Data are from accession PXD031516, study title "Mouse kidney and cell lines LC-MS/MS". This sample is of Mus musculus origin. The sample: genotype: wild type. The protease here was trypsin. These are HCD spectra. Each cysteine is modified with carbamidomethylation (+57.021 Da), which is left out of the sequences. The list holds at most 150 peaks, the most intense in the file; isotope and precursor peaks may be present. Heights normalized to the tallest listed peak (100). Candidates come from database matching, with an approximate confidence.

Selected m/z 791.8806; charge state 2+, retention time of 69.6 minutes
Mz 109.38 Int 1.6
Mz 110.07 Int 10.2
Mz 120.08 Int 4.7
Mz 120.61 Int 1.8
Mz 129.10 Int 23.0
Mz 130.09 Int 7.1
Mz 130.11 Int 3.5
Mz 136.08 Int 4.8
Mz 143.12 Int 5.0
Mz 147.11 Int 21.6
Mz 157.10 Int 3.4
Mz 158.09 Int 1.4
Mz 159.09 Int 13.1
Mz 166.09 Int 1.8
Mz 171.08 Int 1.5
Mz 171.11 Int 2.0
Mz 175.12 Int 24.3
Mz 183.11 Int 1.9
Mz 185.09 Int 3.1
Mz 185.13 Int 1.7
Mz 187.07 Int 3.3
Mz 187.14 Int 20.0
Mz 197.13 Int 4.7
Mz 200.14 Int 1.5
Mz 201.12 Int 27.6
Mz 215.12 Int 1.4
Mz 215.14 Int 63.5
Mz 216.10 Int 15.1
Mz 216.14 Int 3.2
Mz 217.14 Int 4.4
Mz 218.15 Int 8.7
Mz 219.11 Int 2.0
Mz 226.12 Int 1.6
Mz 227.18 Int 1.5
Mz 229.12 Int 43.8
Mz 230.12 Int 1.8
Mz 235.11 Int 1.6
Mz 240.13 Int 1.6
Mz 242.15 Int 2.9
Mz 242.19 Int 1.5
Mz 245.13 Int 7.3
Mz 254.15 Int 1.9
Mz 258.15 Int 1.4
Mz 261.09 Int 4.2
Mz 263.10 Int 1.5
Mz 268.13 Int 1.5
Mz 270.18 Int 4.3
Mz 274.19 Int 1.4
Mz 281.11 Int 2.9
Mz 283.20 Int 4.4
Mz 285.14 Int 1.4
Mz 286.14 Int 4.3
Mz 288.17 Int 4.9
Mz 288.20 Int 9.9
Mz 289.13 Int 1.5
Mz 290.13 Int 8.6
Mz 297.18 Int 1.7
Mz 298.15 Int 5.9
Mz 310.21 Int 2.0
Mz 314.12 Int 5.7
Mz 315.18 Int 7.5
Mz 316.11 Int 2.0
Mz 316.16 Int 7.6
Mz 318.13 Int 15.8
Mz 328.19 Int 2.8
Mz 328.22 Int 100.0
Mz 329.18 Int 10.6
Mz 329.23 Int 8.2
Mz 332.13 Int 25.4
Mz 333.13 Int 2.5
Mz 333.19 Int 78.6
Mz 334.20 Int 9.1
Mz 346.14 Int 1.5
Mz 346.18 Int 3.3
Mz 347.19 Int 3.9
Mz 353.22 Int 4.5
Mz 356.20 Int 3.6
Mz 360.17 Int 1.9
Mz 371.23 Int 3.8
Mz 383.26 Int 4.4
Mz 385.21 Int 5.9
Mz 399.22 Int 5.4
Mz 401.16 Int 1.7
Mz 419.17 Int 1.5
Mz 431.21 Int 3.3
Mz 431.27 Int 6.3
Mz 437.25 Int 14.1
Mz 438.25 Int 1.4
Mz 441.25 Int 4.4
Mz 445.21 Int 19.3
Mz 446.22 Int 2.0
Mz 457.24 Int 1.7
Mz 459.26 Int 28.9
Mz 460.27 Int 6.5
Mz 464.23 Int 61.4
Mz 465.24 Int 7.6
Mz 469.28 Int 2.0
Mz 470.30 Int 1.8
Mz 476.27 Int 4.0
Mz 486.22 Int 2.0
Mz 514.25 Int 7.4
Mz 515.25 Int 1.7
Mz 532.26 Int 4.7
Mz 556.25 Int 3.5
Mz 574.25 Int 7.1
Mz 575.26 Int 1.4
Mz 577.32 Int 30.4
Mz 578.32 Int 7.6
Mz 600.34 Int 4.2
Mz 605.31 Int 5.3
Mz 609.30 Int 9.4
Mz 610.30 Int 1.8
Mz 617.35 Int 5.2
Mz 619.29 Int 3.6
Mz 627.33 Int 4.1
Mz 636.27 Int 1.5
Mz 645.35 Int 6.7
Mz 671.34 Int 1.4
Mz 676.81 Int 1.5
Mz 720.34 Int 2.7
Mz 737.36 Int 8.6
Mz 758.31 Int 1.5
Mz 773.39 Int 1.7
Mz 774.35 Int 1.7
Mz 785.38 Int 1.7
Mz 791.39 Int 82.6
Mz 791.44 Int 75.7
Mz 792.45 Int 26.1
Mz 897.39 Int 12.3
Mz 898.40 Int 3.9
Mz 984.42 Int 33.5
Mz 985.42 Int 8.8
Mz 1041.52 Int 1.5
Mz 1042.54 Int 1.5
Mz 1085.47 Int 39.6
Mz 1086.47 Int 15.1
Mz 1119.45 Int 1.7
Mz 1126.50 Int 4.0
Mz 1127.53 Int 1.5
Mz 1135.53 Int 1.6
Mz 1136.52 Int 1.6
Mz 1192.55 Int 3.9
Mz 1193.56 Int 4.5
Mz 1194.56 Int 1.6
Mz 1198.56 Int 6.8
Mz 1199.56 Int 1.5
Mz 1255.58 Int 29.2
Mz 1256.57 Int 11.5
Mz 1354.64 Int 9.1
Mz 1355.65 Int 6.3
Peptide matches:
- VEVGLTSCQGDYVR (almost certain, 99%)
Modified residues: only the fixed ones; Error: +0.6 ppm; Explained intensity: 24%; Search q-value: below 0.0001; Neutral mass: 1581.747 Da
Peak annotations: b2 = 229.12 | y9 = 1085.47 | y8 = 984.42 | y11 = 1255.58 | a2 = 201.12 | y1 = 175.12 | y9 M+1 = 1086.47 | y3 = 437.25 | y7 = 897.39 | y11 M+1 = 1256.57 | y5 = 609.30 | y12 = 1354.64 | y8 M+1 = 985.42 | y6 = 737.36 | y10 = 1198.56 | y12 M+1 = 1355.65 | b4 = 385.21 | int. EVGL = 399.22 | imm. Y = 136.08 | int. VGL = 270.18 | int. EVG = 286.14 | y7 M+1 = 898.40 | int. VGLT = 371.23 | y11-H2O(2+) = 619.29 | b2 M+1 = 230.12 | y5 M+1 = 610.30 | y10 M+1 = 1199.56 | int. EVG-H2O = 268.13 | y1-NH3 = 158.09 | y3 M+1 = 438.25 | y2 = 274.19